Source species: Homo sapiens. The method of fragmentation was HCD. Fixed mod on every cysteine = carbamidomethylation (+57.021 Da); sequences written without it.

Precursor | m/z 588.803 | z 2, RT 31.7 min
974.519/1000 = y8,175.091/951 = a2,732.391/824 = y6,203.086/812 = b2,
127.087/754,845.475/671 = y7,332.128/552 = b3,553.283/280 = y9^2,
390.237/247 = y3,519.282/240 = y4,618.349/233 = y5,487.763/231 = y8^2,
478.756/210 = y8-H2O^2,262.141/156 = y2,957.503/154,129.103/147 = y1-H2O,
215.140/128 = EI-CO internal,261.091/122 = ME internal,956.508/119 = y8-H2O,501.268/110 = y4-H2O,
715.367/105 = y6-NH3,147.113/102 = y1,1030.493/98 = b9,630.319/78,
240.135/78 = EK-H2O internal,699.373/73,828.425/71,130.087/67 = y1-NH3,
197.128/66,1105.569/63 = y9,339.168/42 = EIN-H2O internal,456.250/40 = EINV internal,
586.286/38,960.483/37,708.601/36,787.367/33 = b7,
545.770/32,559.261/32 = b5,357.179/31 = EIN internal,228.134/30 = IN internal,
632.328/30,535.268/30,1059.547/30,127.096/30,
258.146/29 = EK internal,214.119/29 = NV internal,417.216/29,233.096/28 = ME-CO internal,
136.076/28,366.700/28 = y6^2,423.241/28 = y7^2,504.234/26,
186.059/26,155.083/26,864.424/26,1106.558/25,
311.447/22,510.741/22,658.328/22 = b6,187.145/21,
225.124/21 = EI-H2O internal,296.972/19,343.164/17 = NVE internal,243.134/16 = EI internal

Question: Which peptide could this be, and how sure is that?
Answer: AMEINVEKDK, 0.99

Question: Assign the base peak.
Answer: m/z 974.519: y8, the last 8 residues (EINVEKDK), charge 1+.